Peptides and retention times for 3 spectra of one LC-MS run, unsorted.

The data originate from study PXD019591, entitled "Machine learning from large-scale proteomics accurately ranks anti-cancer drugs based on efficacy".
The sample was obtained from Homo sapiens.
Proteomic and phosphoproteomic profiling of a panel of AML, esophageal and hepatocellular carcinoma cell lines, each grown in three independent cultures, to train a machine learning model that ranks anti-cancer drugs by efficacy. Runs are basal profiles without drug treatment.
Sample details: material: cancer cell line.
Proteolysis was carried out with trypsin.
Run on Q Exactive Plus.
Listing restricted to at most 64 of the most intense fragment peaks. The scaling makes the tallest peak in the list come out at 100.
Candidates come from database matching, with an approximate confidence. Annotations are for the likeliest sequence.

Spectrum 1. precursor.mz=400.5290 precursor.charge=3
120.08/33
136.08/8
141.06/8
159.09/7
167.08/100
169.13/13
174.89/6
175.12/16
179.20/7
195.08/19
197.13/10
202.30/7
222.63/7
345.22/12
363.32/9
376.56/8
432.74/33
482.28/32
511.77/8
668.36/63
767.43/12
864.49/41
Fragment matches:
mz,ion
668.36,y5
864.49,y7
432.74,y7(2+)
482.28,y4
175.12,y1
169.13,int. PV-28
345.22,y3
767.43,y6
197.13,int. PV
141.06,b2-98
159.09,imm(W)
Suggested sequence: AS(+79.97)PPVWHAVR
P(correct): 99%
Eluted at 41.2 min

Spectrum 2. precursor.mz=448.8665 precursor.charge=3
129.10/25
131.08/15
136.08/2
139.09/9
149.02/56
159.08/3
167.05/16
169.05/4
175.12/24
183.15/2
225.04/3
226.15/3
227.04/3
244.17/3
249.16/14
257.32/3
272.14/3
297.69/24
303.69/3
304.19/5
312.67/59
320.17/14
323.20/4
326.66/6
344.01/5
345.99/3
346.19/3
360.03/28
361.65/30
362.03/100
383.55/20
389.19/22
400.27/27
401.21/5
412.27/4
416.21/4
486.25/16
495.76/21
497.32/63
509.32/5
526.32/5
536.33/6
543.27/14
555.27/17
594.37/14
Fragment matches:
mz,ion
497.32,y4
400.27,y3
297.69,y5(2+)
175.12,y1
389.19,b3-98
486.25,b4-98
320.17,b2
249.16,y4(2+)
594.37,y5
136.08,imm(Y)
Suggested sequence: RYS(+79.97)PS(+79.97)PPPKR
P(correct): 99%
Eluted at 23.2 min

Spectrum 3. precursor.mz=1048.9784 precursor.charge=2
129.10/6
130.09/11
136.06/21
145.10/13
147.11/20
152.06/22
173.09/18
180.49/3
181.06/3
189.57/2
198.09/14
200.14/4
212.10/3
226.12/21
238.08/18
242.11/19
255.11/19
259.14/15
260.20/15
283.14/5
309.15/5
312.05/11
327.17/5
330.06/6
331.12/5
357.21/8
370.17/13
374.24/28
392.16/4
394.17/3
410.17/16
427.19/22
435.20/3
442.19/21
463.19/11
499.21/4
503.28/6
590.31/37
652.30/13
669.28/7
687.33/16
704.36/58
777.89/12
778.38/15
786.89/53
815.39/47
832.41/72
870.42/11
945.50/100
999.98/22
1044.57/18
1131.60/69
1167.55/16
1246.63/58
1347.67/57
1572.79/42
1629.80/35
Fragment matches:
mz,ion
945.50,y8
832.41,y7
1131.60,y10
704.36,y6
1246.63,y11
1347.67,y12
786.89,y14(2+)
1572.79,y14
590.31,y5
1629.80,y15
374.24,y3
427.19,b5-98
999.98,precursor-98(2+)
226.12,int. PQ
442.19,int. PQTD
147.11,y1
242.11,b3-98
173.09,b2
1044.57,y9
687.33,y6-17
1167.55,b12-98
260.20,y2
778.38,y14-17(2+)
370.17,b4-98
145.10,a2
652.30,b7-98
777.89,y14-18(2+)
870.42,y16-18(2+)
130.09,y1-17
357.21,y3-17
129.10,y1-18
503.28,y4
283.14,int. QGP
331.12,int. NSE
327.17,int. PQT
309.15,int. PQT-18
Suggested sequence: TAS(+79.97)QGPQTDSVIQNSENIK
P(correct): 95%
Eluted at 44.4 min